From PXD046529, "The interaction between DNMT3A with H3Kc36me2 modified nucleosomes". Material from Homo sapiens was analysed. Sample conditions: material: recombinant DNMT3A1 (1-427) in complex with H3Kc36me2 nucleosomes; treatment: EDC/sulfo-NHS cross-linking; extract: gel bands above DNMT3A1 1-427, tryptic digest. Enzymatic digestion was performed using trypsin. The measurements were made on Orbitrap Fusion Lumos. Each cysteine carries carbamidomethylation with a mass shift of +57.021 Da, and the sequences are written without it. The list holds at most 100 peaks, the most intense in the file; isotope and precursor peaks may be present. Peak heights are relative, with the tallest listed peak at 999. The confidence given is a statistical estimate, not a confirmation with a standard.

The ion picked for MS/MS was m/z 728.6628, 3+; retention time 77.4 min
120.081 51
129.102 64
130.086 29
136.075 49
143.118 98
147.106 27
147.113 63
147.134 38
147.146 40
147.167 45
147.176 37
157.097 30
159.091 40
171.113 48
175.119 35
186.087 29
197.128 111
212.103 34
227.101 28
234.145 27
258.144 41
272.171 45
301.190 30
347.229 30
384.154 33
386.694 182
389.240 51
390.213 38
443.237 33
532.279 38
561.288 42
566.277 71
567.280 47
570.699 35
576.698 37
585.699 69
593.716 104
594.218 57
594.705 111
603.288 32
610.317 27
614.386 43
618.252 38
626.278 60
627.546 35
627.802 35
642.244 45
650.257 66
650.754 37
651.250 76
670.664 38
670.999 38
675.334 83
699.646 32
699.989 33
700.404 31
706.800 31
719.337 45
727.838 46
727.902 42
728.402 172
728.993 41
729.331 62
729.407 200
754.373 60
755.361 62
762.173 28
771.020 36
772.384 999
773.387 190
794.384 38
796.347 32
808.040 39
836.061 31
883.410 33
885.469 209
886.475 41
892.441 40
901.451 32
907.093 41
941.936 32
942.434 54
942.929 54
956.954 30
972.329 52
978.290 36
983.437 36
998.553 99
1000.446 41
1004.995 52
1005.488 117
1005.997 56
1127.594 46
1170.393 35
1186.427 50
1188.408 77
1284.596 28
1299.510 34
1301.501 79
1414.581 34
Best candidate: SPSM(ox)AQDSGASELLPNGDLEK + a sodium ion in place of a proton (+21.982 Da) (site open)
Match probability: 90%
Runners-up: nothing close
From protein: DNA (cytosine-5)-methyltransferase 3A (DNMT3A, Q9Y6K1) | Location: 75-95 | Species: Homo sapiens | Observed mass: 2182.967 Da
Interpreted peaks: 772.384 y7+ | 885.469 y8+ | 773.387 y7+ 13C | 386.694 y7++ | 998.553 y9+ | 675.334 y6+ | 129.102 y1-H2O+ | 147.113 y1+ | 755.361 y7-NH3+ | 626.278 internal-PNGDLE | 754.373 y7-H2O+ | 389.240 y3+ | 1186.427 b12+ | 1127.594 y10+ | 561.288 y5+ | 1000.446 y19++ | 886.475 y8+ 13C | 258.144 y2-H2O+ | 618.252 b6+ | 1299.510 b13+ | 883.410 y17++ | 443.237 y8++ | 384.154 internal-PNGD | 699.646 y20+++ | 157.097 a2+ | 130.086 y1-NH3+